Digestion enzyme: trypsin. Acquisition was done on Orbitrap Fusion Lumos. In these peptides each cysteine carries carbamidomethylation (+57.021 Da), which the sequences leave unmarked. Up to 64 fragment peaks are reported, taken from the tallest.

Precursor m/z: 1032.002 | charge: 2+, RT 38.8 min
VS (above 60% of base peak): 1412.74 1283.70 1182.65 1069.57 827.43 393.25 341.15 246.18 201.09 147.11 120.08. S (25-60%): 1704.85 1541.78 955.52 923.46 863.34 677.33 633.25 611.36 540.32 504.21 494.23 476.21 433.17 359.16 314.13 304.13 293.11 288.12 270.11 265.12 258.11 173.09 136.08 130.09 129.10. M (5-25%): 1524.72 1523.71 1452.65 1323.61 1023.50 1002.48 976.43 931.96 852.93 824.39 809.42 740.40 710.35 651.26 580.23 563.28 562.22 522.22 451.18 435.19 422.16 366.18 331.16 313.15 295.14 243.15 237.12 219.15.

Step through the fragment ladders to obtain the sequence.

For precursor m/z 1032.002 and charge 2+: neutral mass 2061.989 Da.

Series: y; read from: C-terminus; start: water plus a proton (19.018):
y1 147.11: +128.09 = K
y2 246.18: +99.07 = V
y3 393.25: +147.07 = F
y4 540.32: +147.07 = F
y5 611.36: +71.04 = A
y6 740.40: +129.04 = E
y7 827.43: +87.03 = S
y8 955.52: +128.09 = K
y9 1069.57: +114.05 = N
y10 1182.65: +113.08 = L/I
y11 1283.70: +101.05 = T
y12 1412.74: +129.04 = E
y13 1541.78: +129.04 = E
y14 1704.85: +163.07 = Y
Remaining mass between the last y ion and MH+: 358.15 = residues left unassigned

From a start of one proton (1.007), the b ions read from the N-terminal end:
b2 201.09: +200.08 = a mass that would fit A + E
b3 258.11: +57.02 = G
b4 359.16: +101.05 = T
b5 522.22: +163.06 = Y
b6 651.26: +129.04 = E
b? 1323.61: +672.35 = residues left unassigned
b? 1452.65: +129.04 = E

Putting the steps together: (200.08 Da)GTYEETLNKSEAFFVK. This is not a full sequence. Mass does not tell L from I, so L stands for either.

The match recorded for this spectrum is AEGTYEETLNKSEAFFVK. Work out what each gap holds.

Gap 200.08 -> AE (200.080)
The peptide's calculated mass is 2061.990 Da.

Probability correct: 99%
Interpreted peaks: 120.08 (imm(F)) | 129.10 (y1-H2O) | 130.09 (y1-NH3) | 136.08 (imm(Y)) | 147.11 (y1) | 173.09 (a2) | 201.09 (b2) | 237.12 (internal TY-CO) | 243.15 (internal NK) | 246.18 (y2) | 258.11 (b3) | 265.12 (internal TY) | 270.11 (internal EGT-H2O) | 288.12 (internal EGT) | 293.11 (internal YE) | 295.14 (internal FF) | 331.16 (a4) | 341.15 (b4-H2O) | 359.16 (b4) | 366.18 (internal AFF) | 393.25 (y3) | 422.16 (internal YEE) | 435.19 (internal SEAF) | 451.18 (internal EGTY) | 494.23 (a5) | 504.21 (b5-H2O) | 522.22 (b5) | 540.32 (y4) | 611.36 (y5) | 633.25 (b6-H2O) | 651.26 (b6) | 740.40 (y6) | 809.42 (y7-H2O) | 827.43 (y7) | 852.93 (y14++) | 863.34 (b8-H2O) | 931.96 (y16++) | 955.52 (y8) | 976.43 (b9-H2O) | 1023.50 (precursor-NH3++) | 1069.57 (y9) | 1182.65 (y10) | 1283.70 (y11) | 1323.61 (b12) | 1412.74 (y12) | 1452.65 (b13) | 1541.78 (y13) | 1704.85 (y14)